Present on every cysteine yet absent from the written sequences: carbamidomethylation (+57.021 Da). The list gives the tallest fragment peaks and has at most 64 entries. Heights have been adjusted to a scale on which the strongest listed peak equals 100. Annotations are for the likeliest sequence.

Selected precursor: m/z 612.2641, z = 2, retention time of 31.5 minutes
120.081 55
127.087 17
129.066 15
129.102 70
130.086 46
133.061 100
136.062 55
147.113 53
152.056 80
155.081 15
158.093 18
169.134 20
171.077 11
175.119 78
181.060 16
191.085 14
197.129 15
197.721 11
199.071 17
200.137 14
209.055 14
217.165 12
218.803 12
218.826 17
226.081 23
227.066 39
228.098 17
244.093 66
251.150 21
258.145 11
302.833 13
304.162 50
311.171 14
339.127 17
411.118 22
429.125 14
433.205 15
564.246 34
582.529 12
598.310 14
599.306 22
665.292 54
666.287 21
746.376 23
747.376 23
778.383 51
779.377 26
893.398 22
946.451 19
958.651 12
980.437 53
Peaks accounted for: 175.119: y1, 304.162: y2, 433.205: y3, 564.246: y4, 665.292: y5, 778.383: y6, 893.398: y7, 980.437: y8, 244.093: b2, 158.093: y1-17, 226.081: b2-18, 227.066: b2-17, 429.125: b4-17
Best hit: DQSDLTMEER
ID confidence: 0.99
Elemental formula: C47H78N14O22S
Theoretical neutral mass: 1222.5136 Da
Mass error: +0.1 ppm
Explained intensity: 35%
Backbone bonds with an ion: 8 of 9
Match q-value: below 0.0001
From protein: Uridine kinase (udk, B4ESY8)
Position in protein: 52-61
Taxon: Proteus mirabilis
Precursor neutral mass: 1222.514 Da
Stretches of unproven order: D1-Q2

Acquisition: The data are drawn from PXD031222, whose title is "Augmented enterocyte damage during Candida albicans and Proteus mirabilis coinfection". The study covers Candida albicans and Proteus mirabilis HI4320. Sample details: strain: HI4320; medium: KBM cell culture medium; treatment: none (unconditioned medium); time: 5 h. The protease here was trypsin. Note that the instrument was Q Exactive HF.